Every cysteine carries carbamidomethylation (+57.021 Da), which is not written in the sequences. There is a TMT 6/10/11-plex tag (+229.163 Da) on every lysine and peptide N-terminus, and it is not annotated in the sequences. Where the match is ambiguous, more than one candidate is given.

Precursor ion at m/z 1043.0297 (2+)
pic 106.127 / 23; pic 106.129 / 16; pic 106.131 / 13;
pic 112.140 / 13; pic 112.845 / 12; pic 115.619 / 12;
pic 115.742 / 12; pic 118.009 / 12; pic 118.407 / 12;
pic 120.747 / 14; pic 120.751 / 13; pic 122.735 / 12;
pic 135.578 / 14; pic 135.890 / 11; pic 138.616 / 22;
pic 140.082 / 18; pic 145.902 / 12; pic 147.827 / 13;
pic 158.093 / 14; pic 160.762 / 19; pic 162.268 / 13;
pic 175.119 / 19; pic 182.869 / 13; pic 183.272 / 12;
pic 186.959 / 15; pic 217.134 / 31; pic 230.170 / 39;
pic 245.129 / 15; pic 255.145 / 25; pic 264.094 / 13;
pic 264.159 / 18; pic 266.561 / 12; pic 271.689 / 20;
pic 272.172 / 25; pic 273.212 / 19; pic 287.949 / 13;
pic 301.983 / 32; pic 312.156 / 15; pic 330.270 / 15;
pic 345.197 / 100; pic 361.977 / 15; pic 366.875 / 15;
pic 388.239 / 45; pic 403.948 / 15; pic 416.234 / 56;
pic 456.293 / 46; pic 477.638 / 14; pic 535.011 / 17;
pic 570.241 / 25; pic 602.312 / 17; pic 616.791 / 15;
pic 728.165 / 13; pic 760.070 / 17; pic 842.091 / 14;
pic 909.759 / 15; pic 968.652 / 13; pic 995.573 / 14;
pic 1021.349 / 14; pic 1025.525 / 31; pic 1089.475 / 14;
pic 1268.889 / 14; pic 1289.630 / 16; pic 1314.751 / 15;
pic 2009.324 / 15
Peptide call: DAWPFVDPVEEDIAPR (prob. 90%)
Share of listed intensity explained: 37%
Backbone bonds with an ion: 7 of 15
Order taken from the database: P4-D7, P8-D12, I13-A14
Matched peaks: y1 +R (175.119), y2 +P (272.172), y4 +IA (456.293), y9 (1025.525), b1 +D (345.197), b2 +A (416.234), b3 +W (602.312), y1-NH3 (158.093), y2-NH3 (255.145), a2 (388.239), int. VDP (312.156), int. PVEED (570.241), tag ion (230.170)

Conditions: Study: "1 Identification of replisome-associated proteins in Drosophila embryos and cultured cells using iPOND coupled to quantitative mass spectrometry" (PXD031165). Biological source: Drosophila melanogaster. Sample conditions: material: whole embryos; time: 3-5 h after egg laying (post-MZT); extract: iPOND streptavidin pull-down of EdU-labelled nascent chromatin; multiplexed conditions: EdU pulse and thymidine chase replicates. For digestion, trypsin was used. The fragmentation method was HCD.